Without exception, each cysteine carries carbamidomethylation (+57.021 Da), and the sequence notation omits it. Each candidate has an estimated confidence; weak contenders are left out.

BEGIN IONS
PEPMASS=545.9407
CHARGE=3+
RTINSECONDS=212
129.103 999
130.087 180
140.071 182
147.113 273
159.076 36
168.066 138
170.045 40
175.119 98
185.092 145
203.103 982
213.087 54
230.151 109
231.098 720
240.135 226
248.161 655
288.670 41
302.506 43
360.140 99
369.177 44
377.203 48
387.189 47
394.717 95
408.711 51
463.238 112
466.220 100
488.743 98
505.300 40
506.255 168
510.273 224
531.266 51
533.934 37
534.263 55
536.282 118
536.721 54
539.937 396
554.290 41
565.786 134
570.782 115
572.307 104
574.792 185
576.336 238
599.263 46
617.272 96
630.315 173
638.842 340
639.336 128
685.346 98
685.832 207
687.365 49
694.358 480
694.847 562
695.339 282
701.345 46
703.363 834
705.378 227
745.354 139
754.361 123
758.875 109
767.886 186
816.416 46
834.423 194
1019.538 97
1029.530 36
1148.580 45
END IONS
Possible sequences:
1) KM[Oxidation]LNQWNELRCK [good, 90%]
Molecular formula: C69H114N22O20S2
Calculated monoisotopic mass: 1634.8021 Da
Mass error: -1.1 ppm
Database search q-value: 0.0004
Protein match: Uncharacterized protein (100679700, A0A7M7LNG8)
Position in protein: 230-241
Protein's organism: Nasonia vitripennis
Order taken from the database: M2-N7, R10-C11
Annotation: 129.103 is y1-H2O, 130.087 is y1-NH3, 147.113 is y1, 288.670 is y4^2, 463.238 is y3, 466.220 is b7^2, 539.937 is precursor-H2O^3, 576.336 is y4, 687.365 is y5-H2O, 705.378 is y5, 745.354 is b11^2, 754.361 is y11^2

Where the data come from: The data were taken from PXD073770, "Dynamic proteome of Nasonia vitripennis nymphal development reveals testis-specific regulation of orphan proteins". The sample was prepared from Nasonia vitripennis. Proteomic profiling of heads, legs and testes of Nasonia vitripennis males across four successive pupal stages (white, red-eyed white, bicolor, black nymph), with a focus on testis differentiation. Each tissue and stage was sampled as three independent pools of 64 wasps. Digestion enzyme: trypsin. For these measurements the instrument was Q Exactive HF.